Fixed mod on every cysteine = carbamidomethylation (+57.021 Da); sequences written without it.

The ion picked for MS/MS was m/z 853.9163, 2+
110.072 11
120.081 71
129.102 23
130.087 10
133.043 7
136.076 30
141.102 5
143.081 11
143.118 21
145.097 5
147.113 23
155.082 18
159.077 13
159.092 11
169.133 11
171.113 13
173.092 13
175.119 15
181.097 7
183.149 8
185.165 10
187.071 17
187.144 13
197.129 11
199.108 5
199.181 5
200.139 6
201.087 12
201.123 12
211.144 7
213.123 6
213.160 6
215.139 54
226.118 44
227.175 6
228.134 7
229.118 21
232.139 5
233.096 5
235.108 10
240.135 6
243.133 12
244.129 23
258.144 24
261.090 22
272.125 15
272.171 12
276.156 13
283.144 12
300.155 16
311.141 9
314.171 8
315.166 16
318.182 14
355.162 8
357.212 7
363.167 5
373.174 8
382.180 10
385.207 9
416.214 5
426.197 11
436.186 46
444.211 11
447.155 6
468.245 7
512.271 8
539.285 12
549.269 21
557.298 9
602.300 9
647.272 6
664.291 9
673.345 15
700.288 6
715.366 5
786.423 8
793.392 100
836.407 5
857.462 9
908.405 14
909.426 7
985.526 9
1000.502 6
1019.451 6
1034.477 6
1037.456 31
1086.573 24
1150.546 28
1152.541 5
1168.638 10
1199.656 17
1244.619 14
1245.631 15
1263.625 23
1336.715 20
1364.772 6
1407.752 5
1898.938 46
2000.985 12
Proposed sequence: ATAAELLEDPFLCEK, probability 99%
Modifications: only the fixed ones; Molecular formula: C75H119N17O26S; Share of listed intensity explained: 52%; Bonds covered: 11 of 14; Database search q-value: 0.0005; Residues the ladder does not order: A1-T2, E8-D9, P10-F11
Explained peaks:
- immonium F, 120.081
- y1-H2O+, 129.102
- y1-NH3+, 130.087
- immonium C(cam), 133.043
- internal-AA, 143.081
- a2+, 145.097
- y1+, 147.113
- b2-H2O+, 155.082
- b2+, 173.092
- internal-LL-CO, 199.181
- internal-AE, 201.087
- internal-EL-CO, 215.139
- b3-H2O+, 226.118
- internal-LL, 227.175
- internal-EL, 243.133
- b3+, 244.129
- y2-H2O+, 258.144
- internal-AAE, 272.125
- y2+, 276.156
- internal-AEL, 314.171
- b4+, 315.166
- internal-TAAE, 373.174
- internal-AAEL, 385.207
- a5+, 416.214
- b5-H2O+, 426.197
- y3+, 436.186
- b5+, 444.211
- b6-H2O+, 539.285
- y4+, 549.269
- b6+, 557.298
- y6+, 793.392
- y8-H2O+, 1019.451
- y8+, 1037.456
- y9+, 1150.546
- y10-H2O+, 1245.631
- y10+, 1263.625

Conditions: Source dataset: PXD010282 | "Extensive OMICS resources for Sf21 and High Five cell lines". Species listed for the study: Spodoptera frugiperda and Trichoplusia ni. Recorded for this sample: strain: Sf21; material: cells; extract: tryptic peptides, high pH reversed-phase prefractionated; method: MaxQuant Andromeda peak list, HCD FTMS. Peptides were generated by digestion with trypsin. These are deconvoluted peaks, so an ion of higher charge, the precursor included, can appear at its 1+ m/z.